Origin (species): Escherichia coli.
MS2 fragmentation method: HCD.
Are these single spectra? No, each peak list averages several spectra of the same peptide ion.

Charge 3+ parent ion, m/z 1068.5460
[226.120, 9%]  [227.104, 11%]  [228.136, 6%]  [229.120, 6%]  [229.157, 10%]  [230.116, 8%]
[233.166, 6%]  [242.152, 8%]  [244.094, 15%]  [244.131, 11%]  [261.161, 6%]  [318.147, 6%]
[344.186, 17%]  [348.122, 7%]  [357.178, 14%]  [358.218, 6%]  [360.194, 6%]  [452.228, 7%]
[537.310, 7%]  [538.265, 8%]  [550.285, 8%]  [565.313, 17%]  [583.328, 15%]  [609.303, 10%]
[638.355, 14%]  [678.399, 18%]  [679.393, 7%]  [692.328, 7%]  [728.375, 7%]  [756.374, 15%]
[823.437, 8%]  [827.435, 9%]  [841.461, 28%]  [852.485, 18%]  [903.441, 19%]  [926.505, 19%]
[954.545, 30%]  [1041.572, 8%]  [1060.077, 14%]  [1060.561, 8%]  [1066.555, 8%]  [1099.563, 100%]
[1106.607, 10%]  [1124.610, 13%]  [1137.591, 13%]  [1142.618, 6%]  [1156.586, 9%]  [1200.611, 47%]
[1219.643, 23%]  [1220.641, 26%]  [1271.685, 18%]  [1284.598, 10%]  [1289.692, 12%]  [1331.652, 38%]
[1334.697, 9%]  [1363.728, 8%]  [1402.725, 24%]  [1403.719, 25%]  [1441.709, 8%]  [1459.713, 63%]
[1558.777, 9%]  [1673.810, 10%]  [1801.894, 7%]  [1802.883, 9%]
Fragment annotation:
538.265 → y4
609.303 → y5 +A
756.374 → y6 +F
903.441 → y7 +F
1099.563 → y9 +PV
550.285 → y9(2+)
1200.611 → y10 +T
1331.652 → y11 +M
1459.713 → y13 +GA
1558.777 → y14 +V
1673.810 → y15 +D
228.136 → b2 +IN
452.228 → b4 +SH
565.313 → b5 +L
678.399 → b6 +L
841.461 → b7 +Y
954.545 → b8 +I
1041.572 → b9 +S
1142.618 → b10 +T
1289.692 → b11 +F
823.437 → b14(2+) +IQD
1441.709 → y13-H2O
1124.610 → b10-H2O
1271.685 → b11-H2O
537.310 → a5
233.166 → internal-FI-CO
242.152 → internal-IQ
244.094 → internal-QD
261.161 → internal-FI
357.178 → internal-IQD
679.393 → b6 M+1
Ranking:
- INSHLLYISTFIQDVGAMTPVFFAFTDR	99%
PTMs: none
Explained intensity: 59%
Backbone bonds with an ion: 19 of 27
Source protein: NADH-quinone oxidoreductase subunit C/D (nuoC, P33599)
Residues whose order the peaks leave open: I1-N2, S3-H4, I12-Q13, G16-A17, P20-V21, F25-R28